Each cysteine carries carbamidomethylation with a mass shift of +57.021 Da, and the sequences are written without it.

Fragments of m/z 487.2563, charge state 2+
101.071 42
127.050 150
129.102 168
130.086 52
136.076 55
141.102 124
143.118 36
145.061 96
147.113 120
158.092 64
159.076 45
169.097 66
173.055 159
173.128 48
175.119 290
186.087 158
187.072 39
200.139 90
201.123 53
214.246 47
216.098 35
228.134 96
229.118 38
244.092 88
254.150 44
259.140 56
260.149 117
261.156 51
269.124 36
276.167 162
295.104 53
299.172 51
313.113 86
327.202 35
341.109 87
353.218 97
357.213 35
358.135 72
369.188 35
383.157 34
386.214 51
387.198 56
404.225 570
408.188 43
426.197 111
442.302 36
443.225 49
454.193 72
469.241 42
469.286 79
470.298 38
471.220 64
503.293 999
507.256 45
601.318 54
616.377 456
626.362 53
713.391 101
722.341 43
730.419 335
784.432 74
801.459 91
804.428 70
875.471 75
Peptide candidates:
1) GDANLVQTR | secure
Modified residues: none
Error: -0.8 ppm
Matched intensity: 67%
Backbone bonds with an ion: 7 of 8
Residues whose order the peaks leave open: G1-D2
Annotation: 175.119 y1, 276.167 y2, 404.225 y3, 503.293 y4, 616.377 y5, 730.419 y6, 801.459 y7, 173.055 b2, 244.092 b3, 358.135 b4, 471.220 b5, 158.092 y1-NH3, 259.140 y2-NH3, 386.214 y3-H2O, 387.198 y3-NH3, 713.391 y6-NH3, 784.432 y7-NH3, 341.109 b4-NH3, 454.193 b5-NH3, 145.061 a2, 216.098 a3, 443.225 a5, 159.076 internal-DA-CO, 186.087 internal-AN, 187.072 internal-DA, 200.139 internal-NL-CO, 228.134 internal-NL, 299.172 internal-ANL, 327.202 internal-NLV, 101.071 Imm-Q

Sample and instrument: The peptides result from digestion with trypsin. What were the spectra measured on? Q Exactive HF.